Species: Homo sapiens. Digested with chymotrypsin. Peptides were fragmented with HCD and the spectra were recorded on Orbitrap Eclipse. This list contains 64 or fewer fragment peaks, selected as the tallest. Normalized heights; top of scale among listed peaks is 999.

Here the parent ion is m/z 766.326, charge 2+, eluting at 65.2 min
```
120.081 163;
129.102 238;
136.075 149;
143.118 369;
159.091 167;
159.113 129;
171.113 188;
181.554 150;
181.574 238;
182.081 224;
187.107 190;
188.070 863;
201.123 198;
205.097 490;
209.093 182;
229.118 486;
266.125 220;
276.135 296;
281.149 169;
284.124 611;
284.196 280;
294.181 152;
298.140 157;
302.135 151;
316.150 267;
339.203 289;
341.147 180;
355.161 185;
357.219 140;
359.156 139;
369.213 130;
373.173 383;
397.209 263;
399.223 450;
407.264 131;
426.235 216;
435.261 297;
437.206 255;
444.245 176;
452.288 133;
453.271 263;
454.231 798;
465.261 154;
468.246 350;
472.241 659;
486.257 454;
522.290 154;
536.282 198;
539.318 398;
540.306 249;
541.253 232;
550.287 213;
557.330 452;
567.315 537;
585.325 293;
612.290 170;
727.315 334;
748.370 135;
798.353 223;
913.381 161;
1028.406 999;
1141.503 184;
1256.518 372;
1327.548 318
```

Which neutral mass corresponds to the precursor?
Mass (neutral) 1530.637 Da, computed as (m/z − 1.00728) × 2.

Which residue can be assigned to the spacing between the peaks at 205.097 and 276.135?
The step is 71.038; alanine (A) has residue mass 71.037 and matches it.

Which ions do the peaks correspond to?
m/z 120.081: immonium F
m/z 159.091: immonium W
m/z 205.097: y1
m/z 266.125: b2
m/z 276.135: y2
m/z 355.161: b6-H2O^2+
m/z 541.253: b4
m/z 612.290: b5
m/z 727.315: b6
m/z 798.353: b7
m/z 913.381: b8
m/z 1028.406: b9
m/z 1256.518: b11
m/z 1327.548: b12

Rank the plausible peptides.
{"HQFQADADDIDAW": 0.99}

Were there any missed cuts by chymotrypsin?
Count: 1. Location: after F3.

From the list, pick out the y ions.
y1 and y2.